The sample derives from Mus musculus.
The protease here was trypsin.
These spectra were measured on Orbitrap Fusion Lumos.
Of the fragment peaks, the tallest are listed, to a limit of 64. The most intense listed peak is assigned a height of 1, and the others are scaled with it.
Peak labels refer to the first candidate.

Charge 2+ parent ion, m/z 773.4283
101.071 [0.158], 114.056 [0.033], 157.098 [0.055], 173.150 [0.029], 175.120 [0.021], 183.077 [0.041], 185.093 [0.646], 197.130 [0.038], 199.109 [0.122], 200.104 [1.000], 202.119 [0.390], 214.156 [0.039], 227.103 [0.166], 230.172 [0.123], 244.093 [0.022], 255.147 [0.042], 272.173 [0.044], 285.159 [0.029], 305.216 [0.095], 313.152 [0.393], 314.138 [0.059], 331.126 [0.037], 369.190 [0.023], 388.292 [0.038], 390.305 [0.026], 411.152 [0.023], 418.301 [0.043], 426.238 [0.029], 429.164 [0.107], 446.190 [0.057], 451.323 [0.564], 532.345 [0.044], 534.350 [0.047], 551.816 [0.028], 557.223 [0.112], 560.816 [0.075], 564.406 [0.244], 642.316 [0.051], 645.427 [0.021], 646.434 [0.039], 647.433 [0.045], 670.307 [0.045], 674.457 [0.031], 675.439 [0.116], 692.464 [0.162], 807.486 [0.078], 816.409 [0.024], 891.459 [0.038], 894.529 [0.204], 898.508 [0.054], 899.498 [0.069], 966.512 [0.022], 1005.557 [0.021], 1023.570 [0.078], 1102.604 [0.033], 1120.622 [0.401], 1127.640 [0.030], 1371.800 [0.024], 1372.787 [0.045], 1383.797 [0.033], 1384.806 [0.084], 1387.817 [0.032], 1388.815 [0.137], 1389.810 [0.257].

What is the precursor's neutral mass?
Evaluating 2 × (m/z − 1.00728) gives 1544.842 Da.

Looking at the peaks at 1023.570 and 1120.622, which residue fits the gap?
Subtraction gives 97.052, which matches the residue mass of proline (P) (97.053).

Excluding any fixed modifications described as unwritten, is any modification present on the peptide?
Yes, as follows: acetylation on the N-terminus and a TMTpro tag on K11.

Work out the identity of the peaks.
{"451.323": "y1", "564.406": "y2", "692.464": "y3", "807.486": "y4", "894.529": "y5", "1023.570": "y6", "1120.622": "y7", "560.816": "y7²⁺", "114.056": "b1", "185.093": "b2", "313.152": "b3", "426.238": "b4", "674.457": "y3-H2O", "675.439": "y3-NH3", "1005.557": "y6-H2O", "1102.604": "y7-H2O", "551.816": "y7-H2O²⁺", "157.098": "a2", "285.159": "a3", "199.109": "internal PE-CO", "200.104": "internal AQ", "227.103": "internal PE", "244.093": "internal DQ", "314.138": "internal PES", "331.126": "internal SDQ", "429.164": "internal PESD", "557.223": "internal PESDQ", "670.307": "internal PESDQI", "101.071": "imm(Q)", "305.216": "whole tag"}

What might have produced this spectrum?
[+42.0106]-AAQIPESDQIK[+304.2071]
Est. probability: 99%

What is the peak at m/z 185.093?
The ion observed at m/z 185.093 is b2. It represents the first 2 residues (AA), charge 1+.